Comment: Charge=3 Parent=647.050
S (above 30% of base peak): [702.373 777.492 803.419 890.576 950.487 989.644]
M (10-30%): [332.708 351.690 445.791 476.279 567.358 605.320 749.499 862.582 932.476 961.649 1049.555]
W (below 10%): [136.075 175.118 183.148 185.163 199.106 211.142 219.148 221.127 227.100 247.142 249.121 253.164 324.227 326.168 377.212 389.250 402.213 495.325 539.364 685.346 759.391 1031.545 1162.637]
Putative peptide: LRPSIPLLVFTPEVTTR (firm)
Monoisotopic mass: 1938.1302 Da
Bond coverage: 11 of 16
Observed mass: 1938.128 Da
Stretches of unproven order: L1-I5
Fragment annotation:
y1 175.118
y3 377.212
y4 476.279
y5 605.320
y6 702.373
y6²⁺ 351.690
y7 803.419
y7²⁺ 402.213
y8 950.487
y9 1049.555
y10 1162.637
b5 567.358
b6²⁺ 332.708
b7 777.492
b7²⁺ 389.250
b8 890.576
b8²⁺ 445.791
b9 989.644
b9²⁺ 495.325
y6-NH3 685.346
y8-H2O 932.476
y9-H2O 1031.545
b2-NH3 253.164
a5 539.364
a7 749.499
a8 862.582
a9 961.649
int IP-CO 183.148
int TP 199.106
int IP 211.142
int VF-CO 219.148
int FT-CO 221.127
int PE 227.100
int VF 247.142
int FT 249.121
int IPL 324.227
int PEV 326.168

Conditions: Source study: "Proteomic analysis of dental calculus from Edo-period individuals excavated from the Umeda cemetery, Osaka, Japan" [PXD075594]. Sample details: organism: Homo sapiens; material: dental calculus (archaeological). The proteins had been digested by trypsin. Mass spectrometer Q Exactive Plus, fragmentation HCD.